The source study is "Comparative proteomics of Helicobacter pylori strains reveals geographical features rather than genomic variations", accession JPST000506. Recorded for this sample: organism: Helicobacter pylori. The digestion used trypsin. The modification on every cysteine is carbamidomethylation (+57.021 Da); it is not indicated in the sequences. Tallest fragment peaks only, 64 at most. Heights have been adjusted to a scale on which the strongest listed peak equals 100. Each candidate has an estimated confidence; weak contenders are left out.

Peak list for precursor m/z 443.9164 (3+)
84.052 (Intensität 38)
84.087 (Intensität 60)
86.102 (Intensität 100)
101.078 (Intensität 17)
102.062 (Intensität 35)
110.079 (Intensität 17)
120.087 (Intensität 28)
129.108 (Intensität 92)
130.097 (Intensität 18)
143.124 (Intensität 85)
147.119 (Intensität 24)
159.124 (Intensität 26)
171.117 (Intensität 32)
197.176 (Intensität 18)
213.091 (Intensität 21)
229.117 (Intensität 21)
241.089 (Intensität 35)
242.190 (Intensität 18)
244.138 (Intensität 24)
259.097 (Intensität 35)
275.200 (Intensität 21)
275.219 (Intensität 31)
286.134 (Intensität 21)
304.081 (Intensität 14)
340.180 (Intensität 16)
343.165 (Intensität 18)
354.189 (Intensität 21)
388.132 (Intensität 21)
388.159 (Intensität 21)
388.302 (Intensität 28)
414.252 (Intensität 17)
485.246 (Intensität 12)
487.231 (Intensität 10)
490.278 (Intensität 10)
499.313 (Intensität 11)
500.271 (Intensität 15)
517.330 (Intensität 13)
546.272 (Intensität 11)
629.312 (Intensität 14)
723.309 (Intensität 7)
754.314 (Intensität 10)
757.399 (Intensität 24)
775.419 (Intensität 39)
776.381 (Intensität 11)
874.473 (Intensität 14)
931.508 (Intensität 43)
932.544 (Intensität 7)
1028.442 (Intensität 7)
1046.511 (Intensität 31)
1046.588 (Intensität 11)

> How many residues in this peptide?
A total of 12 residues.

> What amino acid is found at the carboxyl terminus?
Lysine [K].

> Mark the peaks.
  275.200 y2 +KK
  388.302 y3 +L
  517.330 y4 +E
  775.419 y6 +EE
  874.473 y7 +V
  931.508 y8 +G
  1046.511 y9 +D
  171.117 b2 +IG
  499.313 y4-H2O
  757.399 y6-H2O
  143.124 a2
  286.134 int GLD
  343.165 int GLDG
  388.132 int EEE
  500.271 int EELK

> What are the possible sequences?
- IGLDGVEEELKK, probability 90%
- IGLNGVEEELKK isolated at M+1, probability 5%
Different peptides fit this precursor.

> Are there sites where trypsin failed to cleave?
Cleavage did not occur after K11; the total is 1.

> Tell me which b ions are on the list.
b2.

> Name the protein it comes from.
Histidine--tRNA ligase (hisS, A0AAD1DAJ4, Helicobacter pylori), residues 191 to 202.

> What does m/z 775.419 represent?
The peak at m/z 775.419 is y6: the last 6 residues (EEELKK), charge 1+.